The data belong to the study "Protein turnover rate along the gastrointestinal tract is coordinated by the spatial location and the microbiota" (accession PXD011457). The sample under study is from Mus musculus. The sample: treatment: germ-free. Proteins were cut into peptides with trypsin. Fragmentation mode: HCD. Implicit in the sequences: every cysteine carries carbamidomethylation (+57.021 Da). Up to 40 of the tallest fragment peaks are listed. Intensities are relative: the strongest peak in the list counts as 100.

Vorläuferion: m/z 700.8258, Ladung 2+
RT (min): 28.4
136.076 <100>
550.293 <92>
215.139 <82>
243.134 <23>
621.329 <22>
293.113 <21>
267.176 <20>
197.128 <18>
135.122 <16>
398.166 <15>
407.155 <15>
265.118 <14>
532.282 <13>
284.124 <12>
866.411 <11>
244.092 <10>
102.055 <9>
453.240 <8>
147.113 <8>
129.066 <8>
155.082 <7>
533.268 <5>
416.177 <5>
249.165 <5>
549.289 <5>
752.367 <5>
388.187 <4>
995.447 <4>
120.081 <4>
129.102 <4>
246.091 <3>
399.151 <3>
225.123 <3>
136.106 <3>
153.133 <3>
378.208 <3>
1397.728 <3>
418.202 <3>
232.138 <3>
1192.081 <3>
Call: EIYENMAPGENK(+6)
Confidence in the match: 0.99
Modified residues: a heavy SILAC label on K12
Calculated mass: 1399.6385 Da
Precursor error: -1.0 ppm
Matched intensity: 89%
Bond coverage: 9 of 11
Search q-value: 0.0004
Protein match: 26S proteasome non-ATPase regulatory subunit 2 (Psmd2, Q8VDM4)
Taxon: Mus musculus
Precursor neutral mass: 1399.637 Da
Residues whose order the peaks leave open: E1-I2, G9-E10
Ions assigned: y1 = 153.13 | y2 = 267.18 | y4 = 453.24 | y5 = 550.29 | y6 = 621.33 | y7 = 752.37 | y8 = 866.41 | y9 = 995.45 | b2 = 243.13 | y1-H2O = 135.12 | y1-NH3 = 136.11 | y2-H2O = 249.17 | y3-H2O = 378.21 | y5-H2O = 532.28 | y5-NH3 = 533.27 | b2-H2O = 225.12 | b3-H2O = 388.19 | a1 = 102.06 | a2 = 215.14 | internal-PG = 155.08 | internal-EN = 244.09 | internal-NM = 246.09 | internal-YE-CO = 265.12 | internal-PGE = 284.12 | internal-YE = 293.11 | internal-PGEN = 398.17 | internal-YEN = 407.16 | imm. Y = 136.08